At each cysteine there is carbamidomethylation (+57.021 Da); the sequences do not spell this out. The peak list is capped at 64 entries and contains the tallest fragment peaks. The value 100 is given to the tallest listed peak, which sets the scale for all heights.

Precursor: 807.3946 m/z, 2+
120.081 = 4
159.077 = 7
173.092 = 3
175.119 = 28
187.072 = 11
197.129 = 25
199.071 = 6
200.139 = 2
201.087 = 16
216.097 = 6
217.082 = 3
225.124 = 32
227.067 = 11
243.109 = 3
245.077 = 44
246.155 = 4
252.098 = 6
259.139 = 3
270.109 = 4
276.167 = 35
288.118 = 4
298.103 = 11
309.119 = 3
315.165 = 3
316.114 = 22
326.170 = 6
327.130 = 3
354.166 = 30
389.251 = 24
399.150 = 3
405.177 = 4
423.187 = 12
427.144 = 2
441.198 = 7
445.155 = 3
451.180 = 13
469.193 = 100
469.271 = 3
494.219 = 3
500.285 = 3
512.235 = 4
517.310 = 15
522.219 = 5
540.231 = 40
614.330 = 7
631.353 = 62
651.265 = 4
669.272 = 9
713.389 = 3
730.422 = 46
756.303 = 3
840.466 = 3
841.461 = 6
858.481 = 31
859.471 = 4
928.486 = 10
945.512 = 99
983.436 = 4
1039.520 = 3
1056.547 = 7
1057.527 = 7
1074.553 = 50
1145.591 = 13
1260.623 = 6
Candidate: [-17.0265]-QLEDAESQVNQLTR, probability 0.99
Molecular formula: C66H108N20O27; Calculated mass: 1612.7693 Da; Precursor error: +3.3 ppm; Backbone bonds with an ion: 12 of 13; Neutral mass: 1612.775 Da
Fragment annotation: 469.193 b4, 945.512 y8, 631.353 y5, 1074.553 y9, 730.422 y6, 245.077 int ED, 540.231 b5, 276.167 y2, 225.124 b2, 858.481 y7, 354.166 b3, 175.119 y1, 197.129 a2, 389.251 y3, 316.114 int EDA, 201.087 int AE, 517.310 y4, 1145.591 y10, 451.180 b4-H2O, 187.072 int DA, 298.103 int EDA-H2O, 227.067 int ED-H2O, 928.486 y8-NH3, 669.272 b6, 1057.527 y9-NH3, 1056.547 y9-H2O, 614.330 y5-NH3, 441.198 a4, 159.077 int DA-CO, 199.071 int ES-H2O, 1260.623 y11, 326.170 a3, 841.461 y7-NH3, 216.097 int SQ, 522.219 b5-H2O, 651.265 b6-H2O, 983.436 b9, 512.235 a5, 288.118 int AES, 270.109 int AES-H2O, 756.303 b7, 713.389 y6-NH3, 445.155 int EDAE, 500.285 y4-NH3, 217.082 int ES, 259.139 y2-NH3, 840.466 y7-H2O, 243.109 int NQ, 173.092 int AE-CO, 315.165 int SQV

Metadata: Organisms in this study: Caenorhabditis elegans and Homo sapiens. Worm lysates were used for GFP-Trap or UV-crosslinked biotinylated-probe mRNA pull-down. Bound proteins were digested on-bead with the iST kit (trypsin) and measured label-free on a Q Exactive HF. enzyme=trypsin. Instrument and fragmentation method: Q Exactive HF, HCD.